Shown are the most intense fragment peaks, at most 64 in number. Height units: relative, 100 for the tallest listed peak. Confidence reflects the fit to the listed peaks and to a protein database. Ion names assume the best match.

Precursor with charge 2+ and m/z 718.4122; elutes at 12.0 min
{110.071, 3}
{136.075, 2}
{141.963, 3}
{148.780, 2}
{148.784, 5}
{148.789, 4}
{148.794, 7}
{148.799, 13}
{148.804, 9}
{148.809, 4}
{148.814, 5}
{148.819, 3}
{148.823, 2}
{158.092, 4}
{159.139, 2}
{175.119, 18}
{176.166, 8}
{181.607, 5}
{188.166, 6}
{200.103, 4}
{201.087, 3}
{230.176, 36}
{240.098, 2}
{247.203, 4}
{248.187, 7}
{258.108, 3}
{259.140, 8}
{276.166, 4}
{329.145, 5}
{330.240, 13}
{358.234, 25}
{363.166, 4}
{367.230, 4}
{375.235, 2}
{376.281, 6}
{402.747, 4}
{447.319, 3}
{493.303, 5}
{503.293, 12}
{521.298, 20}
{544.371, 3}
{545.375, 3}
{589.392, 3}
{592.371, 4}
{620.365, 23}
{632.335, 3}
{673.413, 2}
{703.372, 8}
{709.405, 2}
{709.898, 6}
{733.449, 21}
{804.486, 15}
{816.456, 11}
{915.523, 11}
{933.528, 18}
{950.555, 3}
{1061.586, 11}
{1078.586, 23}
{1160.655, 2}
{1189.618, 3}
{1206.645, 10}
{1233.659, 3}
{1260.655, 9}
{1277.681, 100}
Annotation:
  175.119 y1
  276.166 y2
  375.235 y3
  503.293 y4
  632.335 y5
  703.372 y6
  816.456 y7
  915.523 y8
  1078.586 y9
  358.234 b1
  521.298 b2
  620.365 b3
  733.449 b4
  804.486 b5
  933.528 b6
  1061.586 b7
  1160.655 b8
  158.092 y1-NH3
  259.140 y2-NH3
  330.240 a1
  493.303 a2
  592.371 a3
  709.405 parent-H2O^2
  709.898 parent-NH3^2
  201.087 int. AE
  240.098 int. EQ-H2O
  258.108 int. EQ
  329.145 int. AEQ
  136.075 imm Y
Leading candidate: (+229.16)-QYVLAEQVTR (99%)
Modifications: a TMT 6/10/11-plex tag on the N-terminus
Precursor error: +4.5 ppm
Matched intensity: 49%
Backbone bonds with an ion: 9 of 9
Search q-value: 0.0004
Protein: Tyrosine--tRNA ligase (tyrS, P0AGK0)
Protein's organism: Escherichia coli
Precursor neutral mass: 1434.810 Da
Residues whose order the peaks leave open: none

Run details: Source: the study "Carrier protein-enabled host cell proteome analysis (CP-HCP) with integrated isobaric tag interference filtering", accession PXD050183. The sample analysed here came from Escherichia coli. Sample conditions: strain: DH5-alpha; material: cell lysate digest; medium: LB broth. Enzymatic digestion was performed using trypsin. For these measurements the instrument was Orbitrap Fusion and fragmentation was done by HCD.